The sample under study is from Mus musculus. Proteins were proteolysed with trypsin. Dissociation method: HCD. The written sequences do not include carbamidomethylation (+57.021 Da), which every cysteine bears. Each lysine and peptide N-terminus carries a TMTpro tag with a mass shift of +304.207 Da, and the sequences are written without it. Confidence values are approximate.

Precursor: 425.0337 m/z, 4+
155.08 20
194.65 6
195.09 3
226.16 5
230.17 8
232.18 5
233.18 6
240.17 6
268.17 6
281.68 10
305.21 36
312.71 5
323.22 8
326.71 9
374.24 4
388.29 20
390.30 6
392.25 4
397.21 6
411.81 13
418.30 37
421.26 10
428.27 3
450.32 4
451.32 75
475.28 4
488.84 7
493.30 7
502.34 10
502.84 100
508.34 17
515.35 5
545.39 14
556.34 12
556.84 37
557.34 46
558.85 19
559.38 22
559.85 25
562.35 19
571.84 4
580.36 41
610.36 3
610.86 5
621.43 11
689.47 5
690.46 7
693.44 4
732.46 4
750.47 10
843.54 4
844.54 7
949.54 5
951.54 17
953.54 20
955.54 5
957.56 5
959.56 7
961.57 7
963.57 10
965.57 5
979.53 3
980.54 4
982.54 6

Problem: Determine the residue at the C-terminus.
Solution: K (lysine).

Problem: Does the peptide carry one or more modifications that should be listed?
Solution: None to report.

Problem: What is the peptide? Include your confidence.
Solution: LKPGLEK (fairly confident, 95%)

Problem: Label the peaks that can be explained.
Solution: 451.32 is y1, 226.16 is y1++, 580.36 is y2, 693.44 is y3, 750.47 is y4, 418.30 is b1, 502.84 is b4++, 559.38 is b5++, 562.35 is y2-H2O, 281.68 is y2-H2O++, 732.46 is y4-H2O, 390.30 is a1, 268.17 is int PGL, 397.21 is int PGLE, 305.21 is cleaved tag